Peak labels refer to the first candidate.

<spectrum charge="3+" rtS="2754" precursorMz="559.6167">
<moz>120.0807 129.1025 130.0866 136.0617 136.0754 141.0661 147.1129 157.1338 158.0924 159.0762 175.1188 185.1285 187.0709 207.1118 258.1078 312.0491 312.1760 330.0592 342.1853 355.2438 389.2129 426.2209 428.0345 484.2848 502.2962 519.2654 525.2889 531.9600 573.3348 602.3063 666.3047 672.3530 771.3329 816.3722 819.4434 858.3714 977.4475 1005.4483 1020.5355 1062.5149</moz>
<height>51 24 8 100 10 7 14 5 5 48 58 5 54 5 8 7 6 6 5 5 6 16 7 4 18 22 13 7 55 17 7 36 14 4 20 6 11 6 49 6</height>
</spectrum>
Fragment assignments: 120.0807: immonium F | 158.0924: y1-NH3 | 175.1188: y1 | 342.1853: b3 | 389.2129: y3 | 484.2848: y4-H2O | 502.2962: y4 | 573.3348: y5 | 771.3329: b7 | 858.3714: b8 | 977.4475: a9 | 1005.4483: b9
Sequences that fit:
  RANENGESFVALVDR 99%
Modifications: none; Theoretical neutral mass: 1675.8278 Da; Bond coverage: 8 of 14; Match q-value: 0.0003

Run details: Cleaved with trypsin.